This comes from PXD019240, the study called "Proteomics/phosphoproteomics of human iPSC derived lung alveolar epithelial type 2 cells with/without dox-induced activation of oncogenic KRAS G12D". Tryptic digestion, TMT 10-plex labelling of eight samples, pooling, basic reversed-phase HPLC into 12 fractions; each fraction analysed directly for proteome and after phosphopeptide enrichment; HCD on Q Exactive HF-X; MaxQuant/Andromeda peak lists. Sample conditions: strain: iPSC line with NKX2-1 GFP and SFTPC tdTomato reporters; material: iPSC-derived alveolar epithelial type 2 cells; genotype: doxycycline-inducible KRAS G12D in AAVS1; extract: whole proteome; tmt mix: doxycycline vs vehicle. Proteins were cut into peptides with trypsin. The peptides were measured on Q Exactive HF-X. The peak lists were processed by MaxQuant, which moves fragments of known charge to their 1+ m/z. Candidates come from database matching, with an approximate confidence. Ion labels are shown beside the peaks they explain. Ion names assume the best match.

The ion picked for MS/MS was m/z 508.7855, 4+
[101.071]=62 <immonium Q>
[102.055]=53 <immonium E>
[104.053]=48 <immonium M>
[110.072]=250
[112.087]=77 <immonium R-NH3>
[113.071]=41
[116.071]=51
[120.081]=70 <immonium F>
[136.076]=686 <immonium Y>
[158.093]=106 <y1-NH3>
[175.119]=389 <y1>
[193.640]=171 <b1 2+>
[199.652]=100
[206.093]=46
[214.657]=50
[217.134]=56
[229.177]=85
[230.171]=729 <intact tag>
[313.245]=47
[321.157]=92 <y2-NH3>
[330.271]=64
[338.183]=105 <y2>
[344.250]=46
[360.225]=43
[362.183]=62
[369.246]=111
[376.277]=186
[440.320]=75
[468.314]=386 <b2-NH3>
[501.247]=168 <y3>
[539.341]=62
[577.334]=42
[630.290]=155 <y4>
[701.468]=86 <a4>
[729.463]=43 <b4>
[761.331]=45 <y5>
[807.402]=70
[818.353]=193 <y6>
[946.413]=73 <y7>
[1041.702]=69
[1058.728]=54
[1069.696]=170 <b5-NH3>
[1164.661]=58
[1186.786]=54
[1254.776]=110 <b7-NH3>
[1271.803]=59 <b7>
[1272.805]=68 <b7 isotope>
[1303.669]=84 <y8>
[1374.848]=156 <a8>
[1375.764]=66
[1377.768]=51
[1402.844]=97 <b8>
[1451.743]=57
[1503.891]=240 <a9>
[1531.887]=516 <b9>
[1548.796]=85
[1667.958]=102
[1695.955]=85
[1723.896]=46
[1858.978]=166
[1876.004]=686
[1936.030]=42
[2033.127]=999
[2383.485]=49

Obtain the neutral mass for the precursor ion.
2031.113 Da, where the mass equals 4 times (m/z − 1.00728).

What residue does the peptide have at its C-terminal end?
Arginine (R)

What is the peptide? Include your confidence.
[+229.1629]-RVPFK[+229.1629]QGMEYYR, confident

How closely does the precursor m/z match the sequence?
Calc. m/z 508.7855, error 0.0 ppm.

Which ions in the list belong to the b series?
b1, b4, b7, b8 and b9.

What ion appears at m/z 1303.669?
The signal at m/z 1303.669 is annotated y8: the last 8 residues (KQGMEYYR), charge 1+.

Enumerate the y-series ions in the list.
y1, y2, y3, y4, y5, y6, y7 and y8.